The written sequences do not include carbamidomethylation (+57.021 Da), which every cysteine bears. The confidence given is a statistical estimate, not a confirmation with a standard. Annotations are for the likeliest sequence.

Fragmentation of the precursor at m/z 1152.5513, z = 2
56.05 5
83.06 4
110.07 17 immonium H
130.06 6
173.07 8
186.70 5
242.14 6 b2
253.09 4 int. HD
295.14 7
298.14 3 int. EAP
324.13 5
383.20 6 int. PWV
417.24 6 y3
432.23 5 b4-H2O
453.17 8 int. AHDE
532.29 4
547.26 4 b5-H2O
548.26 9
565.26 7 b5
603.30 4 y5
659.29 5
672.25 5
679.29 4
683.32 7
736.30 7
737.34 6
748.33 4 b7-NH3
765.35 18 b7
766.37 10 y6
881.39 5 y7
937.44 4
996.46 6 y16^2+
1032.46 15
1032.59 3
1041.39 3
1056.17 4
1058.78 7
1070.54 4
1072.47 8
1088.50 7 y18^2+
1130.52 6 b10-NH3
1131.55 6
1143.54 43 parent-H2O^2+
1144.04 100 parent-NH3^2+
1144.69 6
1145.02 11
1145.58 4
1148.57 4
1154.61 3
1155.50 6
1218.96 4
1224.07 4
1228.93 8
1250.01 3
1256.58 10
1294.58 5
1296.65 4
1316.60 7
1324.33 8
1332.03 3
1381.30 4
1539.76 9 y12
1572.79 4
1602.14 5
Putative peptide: QIAHDEAPWVYLDYADELR - highly likely, 90%
Modifications: none; Molecular formula: C105H150N26O33; Calculated mass: 2303.0859 Da; Cleavages seen: 9 of 18; Taxon: Haloferax mediterranei; Order not fixed by the main ion series: H4-D5, E6-A7, P8-L12, A15-D16, E17-R19

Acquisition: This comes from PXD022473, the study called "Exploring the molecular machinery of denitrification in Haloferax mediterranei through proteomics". This one is from Haloferax mediterranei ATCC 33500. Experimental condition: strain: R-4 (ATCC 33500); material: membrane fraction (detergent micelles); genotype: wild type; treatment: anaerobic with 50 mM nitrate (denitrifying); time: 6 days anaerobic incubation; medium: 20% salt water with 0.5% yeast extract; extract: Triton X-100 solubilised membrane proteins; method: reversed-phase peptide LC, positive ESI QTOF, Auto MS/MS. enzyme=trypsin. Ions fragmented via CID.